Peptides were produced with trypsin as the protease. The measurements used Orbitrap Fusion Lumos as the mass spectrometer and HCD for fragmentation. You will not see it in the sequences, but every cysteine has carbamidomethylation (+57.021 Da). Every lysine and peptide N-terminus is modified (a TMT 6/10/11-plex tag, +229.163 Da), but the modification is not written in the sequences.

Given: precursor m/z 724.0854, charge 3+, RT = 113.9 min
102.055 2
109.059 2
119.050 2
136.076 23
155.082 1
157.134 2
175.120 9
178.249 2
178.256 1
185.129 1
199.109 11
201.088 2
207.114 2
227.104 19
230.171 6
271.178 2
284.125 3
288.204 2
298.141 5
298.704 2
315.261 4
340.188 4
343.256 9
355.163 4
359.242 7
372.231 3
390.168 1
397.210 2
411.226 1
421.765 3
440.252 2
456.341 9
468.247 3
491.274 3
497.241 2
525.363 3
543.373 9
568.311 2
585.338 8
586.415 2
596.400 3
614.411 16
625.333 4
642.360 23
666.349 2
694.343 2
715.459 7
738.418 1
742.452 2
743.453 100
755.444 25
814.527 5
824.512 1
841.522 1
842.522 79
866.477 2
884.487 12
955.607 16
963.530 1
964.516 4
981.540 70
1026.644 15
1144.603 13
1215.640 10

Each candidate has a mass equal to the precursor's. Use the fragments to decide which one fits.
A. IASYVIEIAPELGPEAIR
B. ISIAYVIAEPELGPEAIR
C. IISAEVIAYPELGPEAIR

The answer is C, IISAEVIAYPELGPEAIR.

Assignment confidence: 99%
Fragment annotation: {"Imm-E": 102.055, "Imm-Y": 136.076, "GP internal": 155.082, "IA-CO internal": 157.134, "y1": 175.120, "IA internal": 185.129, "PE-CO internal": 199.109, "AE internal": 201.088, "PE internal": 227.104, "intact tag": 230.171, "y2-NH3": 271.178, "GPE internal": 284.125, "y2": 288.204, "PEA internal": 298.141, "a1": 315.261, "PEL internal": 340.188, "b1": 343.256, "GPEA internal": 355.163, "y3": 359.242, "YPE internal": 390.168, "PELG internal": 397.210, "PEAI internal": 411.226, "b2": 456.341, "y9(2+)": 491.274, "b3-H2O": 525.363, "b3": 543.373, "y5-NH3": 568.311, "y5": 585.338, "a4": 586.415, "b4-H2O": 596.400, "b4": 614.411, "y6-NH3": 625.333, "y6": 642.360, "a5": 715.459, "y7-NH3": 738.418, "b5": 743.453, "y7": 755.444, "a6": 814.527, "b6-H2O": 824.512, "b6": 842.522, "y8-H2O": 866.477, "y8": 884.487, "b7": 955.607, "y9-H2O": 963.530, "y9-NH3": 964.516, "y9": 981.540, "b8": 1026.644, "y10": 1144.603, "y11": 1215.640}